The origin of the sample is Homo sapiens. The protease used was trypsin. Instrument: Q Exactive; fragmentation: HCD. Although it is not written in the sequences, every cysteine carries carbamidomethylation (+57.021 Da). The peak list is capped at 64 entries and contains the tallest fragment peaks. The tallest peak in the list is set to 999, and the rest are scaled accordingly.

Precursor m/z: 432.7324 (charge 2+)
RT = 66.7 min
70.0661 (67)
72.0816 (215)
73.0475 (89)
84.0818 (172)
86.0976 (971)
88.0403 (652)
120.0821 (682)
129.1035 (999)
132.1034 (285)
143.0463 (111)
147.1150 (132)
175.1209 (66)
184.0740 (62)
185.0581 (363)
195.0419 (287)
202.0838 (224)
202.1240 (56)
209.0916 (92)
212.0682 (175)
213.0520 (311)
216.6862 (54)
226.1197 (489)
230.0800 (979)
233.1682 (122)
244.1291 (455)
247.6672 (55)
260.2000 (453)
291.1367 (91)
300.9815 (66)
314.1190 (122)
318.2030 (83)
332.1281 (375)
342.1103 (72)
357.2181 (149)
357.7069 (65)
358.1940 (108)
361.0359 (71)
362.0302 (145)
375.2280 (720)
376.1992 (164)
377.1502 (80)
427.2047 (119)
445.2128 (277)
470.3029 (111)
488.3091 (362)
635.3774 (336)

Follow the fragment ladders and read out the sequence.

The precursor at m/z 432.7324, charge 2+, has a neutral mass of 863.450 Da.

Reading from the C-terminal end, the y series starts at water plus a proton (19.018):
y1 132.1034: +113.0856 = L/I
y2 260.2000: +128.0966 = K
y3 375.2280: +115.0280 = D
y4 488.3091: +113.0811 = L/I
y5 635.3774: +147.0683 = F
Delta (MH+ - last y): 229.08 = a gap that could be D + N

b series | from N-terminus | start H+ (1.007):
b2 230.0800: +229.0727 = a gap that could be D + N
b3 377.1502: +147.0702 = F

From these steps alone: [gap 229.0727]FLDKL. Mass does not tell L from I, so L stands for either.

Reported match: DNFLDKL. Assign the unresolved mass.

Gap 229.0727 -> DN (229.070)
Total: 863.439 Da calculated, 863.450 Da from the precursor.

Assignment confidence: firm
Assigned peaks: 132.1034 [y(1)], 260.2000 [y(2)], 375.2280 [y(3)], 488.3091 [y(4)], 635.3774 [y(5)], 230.0800 [b(2)], 377.1502 [b(3)], 357.2181 [y(3)-H2O], 470.3029 [y(4)-H2O], 212.0682 [b(2)-H2O], 213.0520 [b(2)-NH3], 88.0403 [a(1)], 202.0838 [a(2)], 84.0818 [imm K-NH3], 86.0976 [imm L/I], 120.0821 [imm F]